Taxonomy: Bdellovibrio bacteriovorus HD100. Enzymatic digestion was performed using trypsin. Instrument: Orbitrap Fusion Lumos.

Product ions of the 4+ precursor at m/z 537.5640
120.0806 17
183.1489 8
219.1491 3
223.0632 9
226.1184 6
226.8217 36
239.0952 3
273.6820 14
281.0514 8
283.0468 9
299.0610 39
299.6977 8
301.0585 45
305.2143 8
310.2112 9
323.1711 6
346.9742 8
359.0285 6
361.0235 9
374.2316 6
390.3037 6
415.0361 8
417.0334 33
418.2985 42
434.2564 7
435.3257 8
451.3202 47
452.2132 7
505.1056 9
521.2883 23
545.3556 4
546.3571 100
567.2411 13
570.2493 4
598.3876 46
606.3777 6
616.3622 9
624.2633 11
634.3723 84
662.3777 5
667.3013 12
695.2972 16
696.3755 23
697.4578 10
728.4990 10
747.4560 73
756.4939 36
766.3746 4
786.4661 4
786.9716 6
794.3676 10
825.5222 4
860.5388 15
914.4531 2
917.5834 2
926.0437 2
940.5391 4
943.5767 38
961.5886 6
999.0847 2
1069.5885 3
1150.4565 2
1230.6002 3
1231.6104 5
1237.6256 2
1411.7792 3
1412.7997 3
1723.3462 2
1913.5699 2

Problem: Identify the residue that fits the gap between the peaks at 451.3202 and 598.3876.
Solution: gap=147.0674; residue=phenylalanine (F); residue mass=147.0684

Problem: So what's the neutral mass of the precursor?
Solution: 2146.227 Da, obtained as 4 × (m/z − 1.00728).

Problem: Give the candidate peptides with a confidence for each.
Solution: [+304.2071]-IQPLPPQEDGAVFK[+304.2071] (99%)

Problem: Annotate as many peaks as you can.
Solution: b2 at 546.36; y1 at 451.32; y2 at 598.39; b1 at 418.30; b4 at 756.49; y10++ at 696.38; immonium F at 120.08; int. PPQED at 567.24; int. PPQEDG at 624.26; y3 at 697.46; a4 at 728.50; y2++ at 299.70; intact tag at 305.21; int. PPQE at 452.21; int. PPQ at 323.17; a1 at 390.30; y6 at 940.54; y5 at 825.52; y7 at 1069.59

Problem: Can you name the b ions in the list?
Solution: b1, b2 and b4.

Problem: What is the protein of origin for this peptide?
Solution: Elongation factor G 2 (fusA2, Q6MP77), residues 513 to 526.